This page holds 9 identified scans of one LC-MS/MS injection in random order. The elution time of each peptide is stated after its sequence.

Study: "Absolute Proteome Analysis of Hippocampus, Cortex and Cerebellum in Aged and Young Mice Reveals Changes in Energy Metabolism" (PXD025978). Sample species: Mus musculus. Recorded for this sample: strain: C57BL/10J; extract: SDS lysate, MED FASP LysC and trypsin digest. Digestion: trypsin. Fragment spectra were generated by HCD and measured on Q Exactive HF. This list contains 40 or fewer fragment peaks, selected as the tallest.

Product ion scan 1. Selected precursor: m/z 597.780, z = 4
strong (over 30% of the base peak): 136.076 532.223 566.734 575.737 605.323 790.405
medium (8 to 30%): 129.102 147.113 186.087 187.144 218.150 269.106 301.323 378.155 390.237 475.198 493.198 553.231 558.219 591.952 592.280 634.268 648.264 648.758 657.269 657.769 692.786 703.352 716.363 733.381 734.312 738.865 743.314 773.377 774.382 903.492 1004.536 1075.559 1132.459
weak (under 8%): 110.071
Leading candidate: MHSHPSASNNSYATLGQSQTAAK
Probability correct: 0.99
What each peak is: {"immonium H": 110.07, "y1-H2O": 129.10, "immonium Y": 136.08, "y1": 147.11, "GQ internal": 186.09, "y2": 218.15, "b2": 269.11, "y4": 390.24, "b9^2": 475.20, "b4": 493.20, "b10^2": 532.22, "b11-H2O^2": 566.73, "b11^2": 575.74, "y6": 605.32, "b12-H2O^2": 648.26, "b12-NH3^2": 648.76, "b12^2": 657.27, "b12^2 M+1": 657.77, "b13^2": 692.79, "y7-NH3": 716.36, "y7": 733.38, "b14-H2O^2": 734.31, "b14^2": 743.31, "y8-NH3": 773.38, "y8": 790.41, "y9": 903.49, "y10": 1004.54, "b11-H2O": 1132.46}
Elution time: 27.9 minutes

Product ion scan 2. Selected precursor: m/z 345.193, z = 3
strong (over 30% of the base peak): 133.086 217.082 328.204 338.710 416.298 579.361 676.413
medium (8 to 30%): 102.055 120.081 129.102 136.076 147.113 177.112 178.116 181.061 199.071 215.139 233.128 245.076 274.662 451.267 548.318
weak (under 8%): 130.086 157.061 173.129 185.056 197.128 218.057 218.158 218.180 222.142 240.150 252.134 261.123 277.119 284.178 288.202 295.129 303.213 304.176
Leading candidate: DEIPYLRK
Probability correct: 0.99
What each peak is: {"immonium E": 102.06, "y1-H2O": 129.10, "y1-NH3": 130.09, "immonium Y": 136.08, "y1": 147.11, "a2": 217.08, "PY-CO internal": 233.13, "b2": 245.08, "PY internal": 261.12, "y2": 303.21, "y5^2": 338.71, "y3": 416.30, "y4": 579.36, "y5": 676.41}
Elution time: 48.3 minutes

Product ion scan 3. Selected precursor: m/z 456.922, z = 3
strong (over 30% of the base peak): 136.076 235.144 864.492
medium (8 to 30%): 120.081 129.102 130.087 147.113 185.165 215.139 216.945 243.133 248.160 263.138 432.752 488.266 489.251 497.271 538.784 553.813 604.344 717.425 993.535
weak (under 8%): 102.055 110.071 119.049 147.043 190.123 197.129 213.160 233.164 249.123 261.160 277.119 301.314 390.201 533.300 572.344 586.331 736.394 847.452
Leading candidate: YVIEFIARETK
Probability correct: 0.99
What each peak is: {"immonium E": 102.06, "immonium F": 120.08, "y1-H2O": 129.10, "y1-NH3": 130.09, "immonium Y": 136.08, "y1": 147.11, "VI-CO internal": 185.17, "VI internal": 213.16, "IE-CO internal": 215.14, "FI-CO internal": 233.16, "a2": 235.14, "IE internal": 243.13, "y2": 248.16, "EF-CO internal": 249.12, "FI internal": 261.16, "b2": 263.14, "EF internal": 277.12, "IEF internal": 390.20, "y7^2": 432.75, "b8-NH3^2": 488.27, "y8^2": 497.27, "y4": 533.30, "y9^2": 553.81, "y5-H2O": 586.33, "y5": 604.34, "y6": 717.43, "y7": 864.49, "y8": 993.54}
Elution time: 71.0 minutes

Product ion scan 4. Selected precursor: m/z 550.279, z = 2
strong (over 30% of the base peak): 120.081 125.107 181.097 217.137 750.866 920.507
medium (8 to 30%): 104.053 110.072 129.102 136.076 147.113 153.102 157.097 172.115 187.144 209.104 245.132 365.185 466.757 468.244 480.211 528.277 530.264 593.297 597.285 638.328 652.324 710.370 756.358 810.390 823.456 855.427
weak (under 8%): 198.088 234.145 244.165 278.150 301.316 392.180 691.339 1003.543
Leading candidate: MLVYLDMSK
Probability correct: 0.99
What each peak is: {"immonium M": 104.05, "y1-H2O": 129.10, "immonium Y": 136.08, "y1": 147.11, "a2": 217.14, "y2": 234.15, "b2": 245.13, "y3": 365.19, "YLD internal": 392.18, "y4": 480.21, "y5": 593.30, "y6": 756.36, "y7": 855.43}
Elution time: 79.4 minutes

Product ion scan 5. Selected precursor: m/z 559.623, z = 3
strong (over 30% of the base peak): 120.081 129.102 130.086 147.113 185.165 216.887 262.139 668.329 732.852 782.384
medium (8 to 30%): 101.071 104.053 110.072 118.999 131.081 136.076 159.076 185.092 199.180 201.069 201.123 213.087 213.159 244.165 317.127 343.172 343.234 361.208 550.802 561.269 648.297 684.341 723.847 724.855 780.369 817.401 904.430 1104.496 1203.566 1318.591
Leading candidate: IVEGRPMFVSPCVDK
Probability correct: 0.99
What each peak is: {"immonium M": 104.05, "immonium F": 120.08, "y1-H2O": 129.10, "y1-NH3": 130.09, "y1": 147.11, "SP internal": 185.09, "a2": 185.17, "PC internal": 201.07, "b2": 213.16, "y2": 262.14, "EGR internal": 343.17, "y3": 361.21, "y5": 561.27, "y6": 648.30, "y12^2": 668.33, "y13-H2O^2": 723.85, "y13^2": 732.85, "y14^2": 782.38}
Elution time: 64.6 minutes

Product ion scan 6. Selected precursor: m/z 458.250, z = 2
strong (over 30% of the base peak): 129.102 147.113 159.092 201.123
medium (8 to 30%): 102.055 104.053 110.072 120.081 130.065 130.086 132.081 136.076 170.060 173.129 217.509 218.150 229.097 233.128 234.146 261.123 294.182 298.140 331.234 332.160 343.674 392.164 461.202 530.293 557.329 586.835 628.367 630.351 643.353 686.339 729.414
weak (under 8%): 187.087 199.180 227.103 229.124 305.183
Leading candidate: WTAPEALK
Probability correct: 0.99
What each peak is: {"immonium E": 102.06, "y1-H2O": 129.10, "y1-NH3": 130.09, "y1": 147.11, "immonium W": 159.09, "APE internal": 298.14, "y3": 331.23, "y5": 557.33, "y6": 628.37, "y7": 729.41}
Elution time: 52.7 minutes

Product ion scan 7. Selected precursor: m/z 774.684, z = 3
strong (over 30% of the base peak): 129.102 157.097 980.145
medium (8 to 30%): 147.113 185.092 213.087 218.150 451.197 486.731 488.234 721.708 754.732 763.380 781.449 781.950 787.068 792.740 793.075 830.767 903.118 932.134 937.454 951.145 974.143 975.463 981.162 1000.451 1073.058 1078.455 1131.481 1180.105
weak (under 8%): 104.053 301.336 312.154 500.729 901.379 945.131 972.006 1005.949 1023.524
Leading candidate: DPVQCSRDVMICPDTSLEDAK
Probability correct: 0.99
What each peak is: {"immonium M": 104.05, "y1-H2O": 129.10, "y1": 147.11, "a2": 185.09, "b2": 213.09, "y2": 218.15, "b3": 312.15, "b8^2": 451.20, "y9^2": 488.23, "b9^2": 500.73, "y7": 763.38, "b8": 901.38, "y9": 975.46, "b9": 1000.45, "y18^2": 1005.95, "b10": 1131.48}
Elution time: 77.9 minutes

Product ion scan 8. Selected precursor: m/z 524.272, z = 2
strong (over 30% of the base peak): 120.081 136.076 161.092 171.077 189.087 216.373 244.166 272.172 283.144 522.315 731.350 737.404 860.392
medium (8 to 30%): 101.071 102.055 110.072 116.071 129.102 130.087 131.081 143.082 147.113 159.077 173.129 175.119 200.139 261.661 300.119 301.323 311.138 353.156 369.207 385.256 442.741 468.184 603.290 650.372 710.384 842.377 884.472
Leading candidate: YFSQHLPR
Probability correct: 0.99
What each peak is: {"immonium Q": 101.07, "immonium H": 110.07, "immonium F": 120.08, "immonium Y": 136.08, "y1": 175.12, "y4^2": 261.66, "y2": 272.17, "a2": 283.14, "b2": 311.14, "SQH internal": 353.16, "y6^2": 369.21, "y3": 385.26, "y7^2": 442.74, "y4": 522.32, "y5": 650.37, "y6": 737.40, "y7": 884.47}
Elution time: 34.9 minutes

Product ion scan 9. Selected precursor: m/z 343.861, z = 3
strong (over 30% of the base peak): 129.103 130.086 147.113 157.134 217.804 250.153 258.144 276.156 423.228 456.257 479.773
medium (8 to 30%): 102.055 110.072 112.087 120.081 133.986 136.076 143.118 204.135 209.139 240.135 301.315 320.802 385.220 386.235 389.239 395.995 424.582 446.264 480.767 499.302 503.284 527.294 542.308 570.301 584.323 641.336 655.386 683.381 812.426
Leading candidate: ALRDAGGIEK
Probability correct: 0.99
What each peak is: {"immonium E": 102.06, "immonium R-NH3": 112.09, "y1-H2O": 129.10, "y1-NH3": 130.09, "y1": 147.11, "a2": 157.13, "y2-H2O": 258.14, "y2": 276.16, "LRD internal": 385.22, "y3": 389.24, "y8^2": 423.23, "y4": 446.26, "b4": 456.26, "y9^2": 479.77, "a5": 499.30, "y5": 503.28, "b5": 527.29, "b7": 641.34}
Elution time: 20.1 minutes